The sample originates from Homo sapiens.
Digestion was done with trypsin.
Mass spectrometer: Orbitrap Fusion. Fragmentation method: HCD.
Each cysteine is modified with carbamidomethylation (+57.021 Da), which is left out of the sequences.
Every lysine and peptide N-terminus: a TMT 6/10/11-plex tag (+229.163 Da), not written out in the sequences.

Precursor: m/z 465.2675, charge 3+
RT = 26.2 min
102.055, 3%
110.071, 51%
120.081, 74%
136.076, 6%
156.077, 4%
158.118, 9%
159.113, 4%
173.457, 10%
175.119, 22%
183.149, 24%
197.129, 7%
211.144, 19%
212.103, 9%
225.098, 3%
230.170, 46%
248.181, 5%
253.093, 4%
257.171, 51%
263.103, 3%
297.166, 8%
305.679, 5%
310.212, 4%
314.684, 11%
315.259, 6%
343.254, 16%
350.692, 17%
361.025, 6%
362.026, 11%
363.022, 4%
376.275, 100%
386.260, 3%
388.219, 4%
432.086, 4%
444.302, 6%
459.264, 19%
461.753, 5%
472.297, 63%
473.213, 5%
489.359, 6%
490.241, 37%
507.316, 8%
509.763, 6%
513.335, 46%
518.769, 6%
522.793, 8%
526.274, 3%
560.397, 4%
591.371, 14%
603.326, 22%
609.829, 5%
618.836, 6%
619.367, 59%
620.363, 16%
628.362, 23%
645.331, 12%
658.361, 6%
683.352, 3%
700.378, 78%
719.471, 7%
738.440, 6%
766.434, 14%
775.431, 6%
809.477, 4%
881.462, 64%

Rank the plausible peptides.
{"LEFFDHK": 0.99}

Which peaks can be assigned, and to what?
immonium E 102.055
immonium H 110.071
immonium F 120.081
internal DH-CO 225.098
cleaved tag 230.170
internal DH 253.093
y2 2+ 257.171
internal FD 263.103
y3-H2O 2+ 305.679
y3 2+ 314.684
a1 315.259
b1 343.254
y1 376.275
y4 2+ 388.219
a2 444.302
precursor-H2O 3+ 459.264
y5 2+ 461.753
b2 472.297
b6 2+ 509.763
y2 513.335
y6 2+ 526.274
a3 591.371
b3 619.367
y3 628.362
a4 738.440
b4 766.434
y4 775.431
b5 881.462

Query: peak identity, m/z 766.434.
m/z 766.434 is b4: the first 4 residues (LEFF), charge 1+.